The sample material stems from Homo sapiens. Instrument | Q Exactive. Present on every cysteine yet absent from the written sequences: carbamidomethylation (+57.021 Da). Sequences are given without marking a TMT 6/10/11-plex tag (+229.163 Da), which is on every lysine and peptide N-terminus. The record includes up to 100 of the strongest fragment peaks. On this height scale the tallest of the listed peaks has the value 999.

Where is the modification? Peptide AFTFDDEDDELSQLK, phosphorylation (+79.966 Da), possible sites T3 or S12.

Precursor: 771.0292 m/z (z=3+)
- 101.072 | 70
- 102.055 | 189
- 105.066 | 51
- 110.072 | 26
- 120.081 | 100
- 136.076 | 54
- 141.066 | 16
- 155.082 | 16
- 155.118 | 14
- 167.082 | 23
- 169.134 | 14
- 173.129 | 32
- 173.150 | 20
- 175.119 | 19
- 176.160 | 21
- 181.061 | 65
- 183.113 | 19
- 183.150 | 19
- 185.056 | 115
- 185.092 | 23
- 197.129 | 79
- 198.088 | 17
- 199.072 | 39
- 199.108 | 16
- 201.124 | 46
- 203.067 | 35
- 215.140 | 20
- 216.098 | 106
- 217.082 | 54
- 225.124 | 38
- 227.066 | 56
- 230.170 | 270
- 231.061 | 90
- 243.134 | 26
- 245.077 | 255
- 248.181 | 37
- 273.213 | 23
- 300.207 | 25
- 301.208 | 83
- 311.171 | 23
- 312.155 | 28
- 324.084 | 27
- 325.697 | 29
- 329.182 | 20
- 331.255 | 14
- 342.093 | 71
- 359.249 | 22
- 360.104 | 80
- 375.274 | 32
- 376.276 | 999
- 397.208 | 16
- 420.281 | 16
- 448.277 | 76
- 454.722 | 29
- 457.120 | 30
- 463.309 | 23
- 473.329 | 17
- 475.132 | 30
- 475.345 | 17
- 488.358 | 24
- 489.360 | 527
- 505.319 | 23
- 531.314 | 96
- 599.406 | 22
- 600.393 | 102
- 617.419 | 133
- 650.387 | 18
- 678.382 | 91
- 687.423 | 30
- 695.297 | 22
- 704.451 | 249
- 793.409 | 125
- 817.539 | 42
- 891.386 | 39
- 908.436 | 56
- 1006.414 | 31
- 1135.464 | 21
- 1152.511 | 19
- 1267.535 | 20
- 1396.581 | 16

Putting the modification on T3 matches y_4 at 704.451, y_5 at 817.539 and b_5 at 891.386; putting it on S12 does not. So it is T3: AFT(+79.97)FDDEDDELSQLK.

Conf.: very high
Explained peaks: 101.072: imm(Q) | 102.055: imm(E) | 120.081: imm(F) | 173.129: internal-LS-CO | 183.113: internal-LS-H2O | 198.088: internal-SQ-H2O | 201.124: internal-LS | 203.067: internal-DD-CO | 215.140: internal-EL-CO | 216.098: internal-SQ | 217.082: internal-DE-CO | 225.124: internal-EL-H2O | 227.066: internal-DE-H2O | 230.170: whole tag | 231.061: internal-DD | 243.134: internal-EL | 245.077: internal-DE | 273.213: a_1 | 301.208: b_1 | 311.171: internal-LSQ-H2O | 329.182: internal-LSQ | 342.093: internal-DDE-H2O | 359.249: y_1-NH3 | 360.104: internal-DDE | 376.276: y_1 | 420.281: a_2 | 448.277: b_2 | 475.132: internal-DDED | 489.360: y_2 | 599.406: y_3-H2O | 600.393: y_3-NH3 | 617.419: y_3 | 678.382: b_4-H3PO4 | 687.423: y_4-NH3 | 704.451: y_4 | 793.409: b_5-H3PO4 | 817.539: y_5 | 891.386: b_5 | 908.436: b_6-H3PO4 | 1006.414: b_6 | 1135.464: b_7 | 1152.511: b_8-H3PO4 | 1267.535: b_9-H3PO4 | 1396.581: b_10-H3PO4